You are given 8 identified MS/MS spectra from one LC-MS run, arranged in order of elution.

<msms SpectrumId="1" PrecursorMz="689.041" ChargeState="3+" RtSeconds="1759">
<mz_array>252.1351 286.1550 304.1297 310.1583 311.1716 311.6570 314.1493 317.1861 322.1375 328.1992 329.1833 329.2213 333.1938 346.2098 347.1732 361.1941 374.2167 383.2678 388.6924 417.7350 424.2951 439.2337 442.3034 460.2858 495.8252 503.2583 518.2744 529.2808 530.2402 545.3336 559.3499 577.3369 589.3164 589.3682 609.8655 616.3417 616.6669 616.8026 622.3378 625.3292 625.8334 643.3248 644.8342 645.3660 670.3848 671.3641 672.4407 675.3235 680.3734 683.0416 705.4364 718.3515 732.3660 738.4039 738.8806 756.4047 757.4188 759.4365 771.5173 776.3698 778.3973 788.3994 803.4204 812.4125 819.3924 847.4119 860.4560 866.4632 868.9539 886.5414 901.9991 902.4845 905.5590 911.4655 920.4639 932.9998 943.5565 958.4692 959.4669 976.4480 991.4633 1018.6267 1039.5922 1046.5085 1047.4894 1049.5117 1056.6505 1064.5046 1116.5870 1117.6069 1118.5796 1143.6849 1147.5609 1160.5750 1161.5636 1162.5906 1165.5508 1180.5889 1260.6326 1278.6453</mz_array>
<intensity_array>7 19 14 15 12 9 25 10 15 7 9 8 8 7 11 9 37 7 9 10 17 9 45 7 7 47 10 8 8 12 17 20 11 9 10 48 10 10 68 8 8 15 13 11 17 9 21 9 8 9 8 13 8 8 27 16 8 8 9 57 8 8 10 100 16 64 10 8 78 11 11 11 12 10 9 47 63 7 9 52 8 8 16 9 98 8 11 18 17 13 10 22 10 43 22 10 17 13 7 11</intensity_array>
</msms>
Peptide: SIKLFTSKIAEAC[Carbamidomethyl]LEGAAR (0.99)
Theoretical neutral mass: 2064.1038 Da
Share of listed intensity explained: 53%
Cleavages seen: 13 of 18
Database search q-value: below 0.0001
Protein: Small ribosomal subunit protein uS2 (rpsB, Q1D1H9)
Organism: Myxococcus xanthus
Neutral mass: 2064.101 Da
Stretches of unproven order: S1-I2, T6-S7, G16-R19
Annotated peaks:
252.1351 → y5 2+
329.2213 → b3
374.2167 → y4
388.6924 → y7 2+
424.2951 → b4-H2O
442.3034 → b4
503.2583 → y5
545.3336 → b10 2+
589.3682 → b5
609.8655 → b11 2+
616.3417 → y6
622.3378 → y17 3+
644.8342 → y12 2+
645.3660 → b12 2+
683.0416 → precursor-H2O 3+
738.8806 → y14 2+
759.4365 → b7-H2O
776.3698 → y7
803.4204 → y15-H2O 2+
812.4125 → y15 2+
847.4119 → y8
860.4560 → y16-NH3 2+
866.4632 → b16-NH3 2+
868.9539 → y16 2+
905.5590 → b8
932.9998 → y17 2+
976.4480 → y9
1018.6267 → b9
1047.4894 → y10
1160.5750 → y11
Likely co-fragmented peptide: YASIGDVIVVSVR, charge 2, m/z 689.39; its peaks: b3 322.1375, y4 460.2858, y6 672.4407, y8 886.5414, y9 943.5565

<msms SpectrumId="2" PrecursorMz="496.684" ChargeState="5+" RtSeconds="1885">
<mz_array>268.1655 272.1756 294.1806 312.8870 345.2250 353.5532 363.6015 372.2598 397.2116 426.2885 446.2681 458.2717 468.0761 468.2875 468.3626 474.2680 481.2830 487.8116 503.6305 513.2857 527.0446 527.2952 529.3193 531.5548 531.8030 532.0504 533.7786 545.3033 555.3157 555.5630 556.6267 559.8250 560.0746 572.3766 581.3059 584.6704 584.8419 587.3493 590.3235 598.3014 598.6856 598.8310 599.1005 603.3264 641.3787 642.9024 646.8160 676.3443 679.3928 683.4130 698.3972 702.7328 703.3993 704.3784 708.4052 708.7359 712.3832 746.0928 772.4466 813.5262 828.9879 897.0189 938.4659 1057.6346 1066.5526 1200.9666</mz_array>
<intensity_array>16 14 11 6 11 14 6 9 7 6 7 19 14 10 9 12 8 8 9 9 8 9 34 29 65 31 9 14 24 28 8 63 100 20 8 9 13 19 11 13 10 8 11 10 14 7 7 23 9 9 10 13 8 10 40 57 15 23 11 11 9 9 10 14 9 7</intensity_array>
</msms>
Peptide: SGVLSDKHLEEVKPFLQSIKPK (0.90)
Theoretical neutral mass: 2478.3846 Da
Share of listed intensity explained: 25%
Cleavages seen: 10 of 21
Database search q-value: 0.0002
Neutral mass: 2478.384 Da
Stretches of unproven order: S1-L4, D6-K7, H8-E10, V12-K13, P14-F15, L16-Q17, S18-I19, P21-K22
Annotated peaks:
372.2598 → y3
529.3193 → y9 2+
533.7786 → b10 2+
572.3766 → y5
598.3014 → b11 2+
642.9024 → y11 2+
679.3928 → y17 3+
683.4130 → y6-NH3
708.4052 → y18 3+
708.7359 → y18 3+ isotope
746.0928 → b20 3+
813.5262 → y7
897.0189 → y15 2+
1057.6346 → y9
1066.5526 → b10

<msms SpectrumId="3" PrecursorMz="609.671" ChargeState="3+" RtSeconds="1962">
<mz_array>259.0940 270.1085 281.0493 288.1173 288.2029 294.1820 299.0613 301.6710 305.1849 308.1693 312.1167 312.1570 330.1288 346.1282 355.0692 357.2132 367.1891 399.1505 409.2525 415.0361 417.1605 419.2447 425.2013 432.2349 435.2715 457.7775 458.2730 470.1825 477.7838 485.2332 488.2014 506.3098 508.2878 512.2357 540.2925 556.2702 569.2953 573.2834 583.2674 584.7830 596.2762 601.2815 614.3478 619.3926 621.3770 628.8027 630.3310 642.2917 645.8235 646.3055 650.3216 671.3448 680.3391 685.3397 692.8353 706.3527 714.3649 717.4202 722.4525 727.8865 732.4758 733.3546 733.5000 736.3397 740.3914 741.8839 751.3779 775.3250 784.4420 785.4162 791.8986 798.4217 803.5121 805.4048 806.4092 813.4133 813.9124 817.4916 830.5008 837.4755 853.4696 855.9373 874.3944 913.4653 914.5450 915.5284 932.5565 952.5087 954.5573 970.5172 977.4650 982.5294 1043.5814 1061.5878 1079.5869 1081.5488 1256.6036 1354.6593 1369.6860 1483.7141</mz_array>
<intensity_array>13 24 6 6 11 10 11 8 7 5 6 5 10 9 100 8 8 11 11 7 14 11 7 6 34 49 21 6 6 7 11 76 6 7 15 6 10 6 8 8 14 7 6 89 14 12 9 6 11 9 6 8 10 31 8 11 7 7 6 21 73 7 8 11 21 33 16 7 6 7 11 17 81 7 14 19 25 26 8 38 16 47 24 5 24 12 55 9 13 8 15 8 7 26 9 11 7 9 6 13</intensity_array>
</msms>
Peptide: GALNEVTVEPPVLAYVR (0.90)
Theoretical neutral mass: 1825.9938 Da
Share of listed intensity explained: 13%
Cleavages seen: 7 of 16
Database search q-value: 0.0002
Neutral mass: 1825.991 Da
Stretches of unproven order: G1-E5, V6-T7, P11-V12, A14-R17
Annotated peaks:
409.2525 → y7 2+
457.7775 → y8 2+
485.2332 → b5
508.2878 → y4
621.3770 → y5
685.3397 → b7
727.8865 → y13-NH3 2+
784.4420 → y14-H2O 2+
817.4916 → y7
913.4653 → b9
914.5450 → y8
1043.5814 → y9
Likely co-fragmented peptide: ASEEALLAFIR, charge 2, m/z 610.34; its peaks: b3 288.1173, y2 288.2029, b4 417.1605, y3 435.2715, b5 488.2014, y4 506.3098, b6 601.2815, y5 619.3926, b7 714.3649, y6 732.4758, y7 803.5121, y8 932.5565

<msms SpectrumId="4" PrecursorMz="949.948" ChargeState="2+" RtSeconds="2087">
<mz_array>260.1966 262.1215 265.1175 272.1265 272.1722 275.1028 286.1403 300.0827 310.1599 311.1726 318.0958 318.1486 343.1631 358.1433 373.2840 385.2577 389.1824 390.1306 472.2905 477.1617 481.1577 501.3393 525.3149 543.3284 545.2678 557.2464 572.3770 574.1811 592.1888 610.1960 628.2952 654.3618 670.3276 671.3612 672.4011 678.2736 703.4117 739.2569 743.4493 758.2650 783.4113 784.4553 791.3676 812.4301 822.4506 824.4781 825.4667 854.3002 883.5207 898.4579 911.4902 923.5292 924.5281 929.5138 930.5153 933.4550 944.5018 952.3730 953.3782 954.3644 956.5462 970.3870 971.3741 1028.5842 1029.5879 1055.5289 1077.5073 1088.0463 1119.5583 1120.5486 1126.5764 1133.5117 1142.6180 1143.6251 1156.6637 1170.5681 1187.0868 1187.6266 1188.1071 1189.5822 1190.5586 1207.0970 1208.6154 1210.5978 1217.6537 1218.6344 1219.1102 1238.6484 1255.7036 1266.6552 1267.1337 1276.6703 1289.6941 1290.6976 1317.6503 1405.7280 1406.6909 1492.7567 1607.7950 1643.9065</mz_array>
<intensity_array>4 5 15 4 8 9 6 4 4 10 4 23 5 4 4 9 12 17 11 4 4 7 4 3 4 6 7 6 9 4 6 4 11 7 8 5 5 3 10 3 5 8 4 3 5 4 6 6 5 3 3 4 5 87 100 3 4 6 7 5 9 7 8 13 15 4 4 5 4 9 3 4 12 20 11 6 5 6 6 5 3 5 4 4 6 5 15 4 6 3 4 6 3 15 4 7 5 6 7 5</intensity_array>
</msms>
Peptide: EYDSDFNVPEMAGALLK (0.99)
Theoretical neutral mass: 1897.8768 Da
Share of listed intensity explained: 44%
Cleavages seen: 9 of 16
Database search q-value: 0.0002
Protein: WGR domain protein (MXAN_2892, Q1D8C0)
Organism: Myxococcus xanthus
Neutral mass: 1897.881 Da
Stretches of unproven order: E1-D5, P9-E10, G13-A14, L16-K17
Annotated peaks:
260.1966 → y2
265.1175 → a2
275.1028 → b2-H2O
300.0827 → internal DSD-H2O
311.1726 → internal NVP
318.0958 → internal DSD
358.1433 → internal PEM
373.2840 → y3
390.1306 → b3-H2O
477.1617 → b4-H2O
481.1577 → internal YDSD
501.3393 → y5
572.3770 → y6
592.1888 → b5-H2O
610.1960 → b5
703.4117 → y7
739.2569 → b6-H2O
911.4902 → y9-H2O
929.5138 → y9
930.5153 → y9 isotope
952.3730 → b8-H2O
953.3782 → b8-H2O isotope
970.3870 → b8
1028.5842 → y10
1029.5879 → y10 isotope
1142.6180 → y11
1289.6941 → y12
Likely co-fragmented peptide: TSEPNVYAVGDIIPTPMLAHM[Oxidation]ASAEC[Carbamidomethyl]VVAVEHIAGK, charge 4, m/z 949.22; its peaks: y5 525.3149, b6 628.2952, y6 654.3618, y9 923.5292, b11 1133.5117

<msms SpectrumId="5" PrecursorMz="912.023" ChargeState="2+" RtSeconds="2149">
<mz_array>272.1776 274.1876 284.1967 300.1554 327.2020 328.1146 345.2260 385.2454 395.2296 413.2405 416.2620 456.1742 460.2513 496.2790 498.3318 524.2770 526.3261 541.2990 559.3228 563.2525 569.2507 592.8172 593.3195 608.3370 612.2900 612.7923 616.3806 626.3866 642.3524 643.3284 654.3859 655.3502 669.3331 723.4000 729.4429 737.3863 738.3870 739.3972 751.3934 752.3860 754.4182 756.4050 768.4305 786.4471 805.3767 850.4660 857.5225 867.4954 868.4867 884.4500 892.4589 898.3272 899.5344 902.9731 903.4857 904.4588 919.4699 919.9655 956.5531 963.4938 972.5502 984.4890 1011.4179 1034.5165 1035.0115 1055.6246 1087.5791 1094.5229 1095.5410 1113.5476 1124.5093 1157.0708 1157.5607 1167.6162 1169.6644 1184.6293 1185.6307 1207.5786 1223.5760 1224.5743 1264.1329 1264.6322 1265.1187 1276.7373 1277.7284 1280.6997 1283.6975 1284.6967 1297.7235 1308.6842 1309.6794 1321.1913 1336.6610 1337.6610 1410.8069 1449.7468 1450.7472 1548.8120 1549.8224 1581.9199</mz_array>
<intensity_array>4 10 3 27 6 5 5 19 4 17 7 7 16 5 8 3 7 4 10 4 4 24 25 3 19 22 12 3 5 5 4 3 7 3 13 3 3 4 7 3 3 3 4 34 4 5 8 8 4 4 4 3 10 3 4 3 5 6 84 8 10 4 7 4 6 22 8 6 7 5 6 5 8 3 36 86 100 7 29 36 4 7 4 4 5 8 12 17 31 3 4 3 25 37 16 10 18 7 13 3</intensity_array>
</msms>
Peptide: LEGLLQNVGLGGIVGEVR (0.99)
Theoretical neutral mass: 1822.0312 Da
Share of listed intensity explained: 34%
Cleavages seen: 11 of 17
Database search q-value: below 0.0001
Neutral mass: 1822.031 Da
Stretches of unproven order: L1-G3, G11-I13, G15-E16, V17-R18
Annotated peaks:
274.1876 → y2
284.1967 → internal GLL
300.1554 → b3
327.2020 → internal VGLG
385.2454 → a4
395.2296 → b4-H2O
413.2405 → b4
460.2513 → y4
498.3318 → a5
526.3261 → b5
559.3228 → y5
626.3866 → a6
654.3859 → b6
751.3934 → b7-NH3
768.4305 → b7
786.4471 → y8
850.4660 → b8-NH3
867.4954 → b8
899.5344 → y9
956.5531 → y10
1055.6246 → y11
1169.6644 → y12
1280.6997 → y13-NH3
1297.7235 → y13
1410.8069 → y14
Likely co-fragmented peptide: VIIDEANHAMELIVPDDQLSLAIGR, charge 3, m/z 911.48; its peaks: y3 345.2260, y4 416.2620, y6 616.3806, y8 857.5225, b8 892.4589, b9 963.4938, y9 972.5502, y10 1087.5791, y11 1184.6293, b11 1223.5760, y12 1283.6975, b12 1336.6610, b13 1449.7468, b14 1548.8120

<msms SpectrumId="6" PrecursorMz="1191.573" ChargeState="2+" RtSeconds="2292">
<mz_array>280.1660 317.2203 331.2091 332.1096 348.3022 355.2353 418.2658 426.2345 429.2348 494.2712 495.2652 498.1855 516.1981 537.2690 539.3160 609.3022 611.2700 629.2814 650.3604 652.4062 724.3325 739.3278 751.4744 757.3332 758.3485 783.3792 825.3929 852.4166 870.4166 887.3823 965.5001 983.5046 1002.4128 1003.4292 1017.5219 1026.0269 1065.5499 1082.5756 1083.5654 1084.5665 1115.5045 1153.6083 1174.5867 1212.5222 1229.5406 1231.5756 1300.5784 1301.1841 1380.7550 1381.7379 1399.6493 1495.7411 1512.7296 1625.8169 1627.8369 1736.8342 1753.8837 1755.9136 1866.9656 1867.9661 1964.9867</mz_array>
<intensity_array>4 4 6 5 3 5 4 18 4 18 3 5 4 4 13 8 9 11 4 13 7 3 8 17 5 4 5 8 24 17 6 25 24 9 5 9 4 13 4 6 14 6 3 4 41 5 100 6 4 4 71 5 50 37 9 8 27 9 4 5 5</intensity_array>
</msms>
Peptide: SDEPSLQLLVANLDYDDYVGR (0.99)
Theoretical neutral mass: 2381.1387 Da
Share of listed intensity explained: 85%
Cleavages seen: 15 of 20
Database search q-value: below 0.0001
Protein: Large ribosomal subunit assembly factor BipA (typA, Q1D6Z7)
Organism: Myxococcus xanthus
Neutral mass: 2381.131 Da
Stretches of unproven order: S1-E3, P4-S5, V19-R21
Annotated peaks:
331.2091 → y3
332.1096 → b3
355.2353 → internal LQL
426.2345 → internal PSLQ
494.2712 → y4
498.1855 → b5-H2O
516.1981 → b5
539.3160 → internal PSLQL
609.3022 → y5
611.2700 → b6-H2O
629.2814 → b6
652.4062 → internal PSLQLL
724.3325 → y6
739.3278 → b7-H2O
757.3332 → b7
852.4166 → b8-H2O
870.4166 → b8
887.3823 → y7
965.5001 → b9-H2O
983.5046 → b9
1002.4128 → y8
1017.5219 → y18-NH3 2+
1026.0269 → y18 2+
1065.5499 → b10-NH3
1082.5756 → b10
1115.5045 → y9
1153.6083 → b11
1212.5222 → y10-NH3
1229.5406 → y10
1300.5784 → y11
1380.7550 → b13
1399.6493 → y12
1495.7411 → b14
1512.7296 → y13
1625.8169 → y14
1736.8342 → y15-NH3
1753.8837 → y15
1866.9656 → y16
1867.9661 → y16 isotope

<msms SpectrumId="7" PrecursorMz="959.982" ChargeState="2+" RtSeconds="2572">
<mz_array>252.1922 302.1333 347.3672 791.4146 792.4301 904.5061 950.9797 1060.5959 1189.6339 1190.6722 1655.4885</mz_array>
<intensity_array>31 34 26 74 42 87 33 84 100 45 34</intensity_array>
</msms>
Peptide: EATEADIEGVIAAFANAAR (0.90)
Theoretical neutral mass: 1917.9432 Da
Share of listed intensity explained: 70%
Cleavages seen: 5 of 18
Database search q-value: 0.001
Protein: Oxidoreductase (BHS09_16580, A0AAE6G072)
Organism: Myxococcus xanthus
Neutral mass: 1917.949 Da
Stretches of unproven order: E1-T3, E4-I7, G9-V10, A12-R19
Annotated peaks:
302.1333 → b3
791.4146 → y8
904.5061 → y9
950.9797 → precursor-H2O 2+
1060.5959 → y11
1189.6339 → y12

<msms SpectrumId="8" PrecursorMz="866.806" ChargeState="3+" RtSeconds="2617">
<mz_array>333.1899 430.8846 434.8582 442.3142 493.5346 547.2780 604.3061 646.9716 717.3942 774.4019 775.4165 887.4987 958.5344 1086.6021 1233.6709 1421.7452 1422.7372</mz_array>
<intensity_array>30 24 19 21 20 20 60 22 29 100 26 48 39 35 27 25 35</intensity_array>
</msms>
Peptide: QVAPTVALLGNIGMFQAIGLGVDGTR (0.90)
Theoretical neutral mass: 2597.3999 Da
Share of listed intensity explained: 77%
Cleavages seen: 10 of 25
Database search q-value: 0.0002
Protein: Isopentenyl-diphosphate delta-isomerase (fni, Q1D2E7)
Organism: Myxococcus xanthus
Neutral mass: 2597.396 Da
Stretches of unproven order: Q1-I12, G13-M14, V22-D23, G24-R26
Annotated peaks:
333.1899 → y3
547.2780 → y5
604.3061 → y6
717.3942 → y7
774.4019 → y8
887.4987 → y9
958.5344 → y10
1086.6021 → y11
1233.6709 → y12
1421.7452 → y14
1422.7372 → y14 isotope

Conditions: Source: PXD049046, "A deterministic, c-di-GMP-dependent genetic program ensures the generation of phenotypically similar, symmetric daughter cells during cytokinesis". The sample was obtained from Myxococcus xanthus. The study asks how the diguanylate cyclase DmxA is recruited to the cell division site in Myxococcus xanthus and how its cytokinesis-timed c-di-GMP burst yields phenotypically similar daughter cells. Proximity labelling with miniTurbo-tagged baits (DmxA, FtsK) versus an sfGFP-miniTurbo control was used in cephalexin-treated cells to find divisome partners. Proteins were digested with trypsin. The mass spectrometer used was Orbitrap Exploris 480, with HCD as the fragmentation method.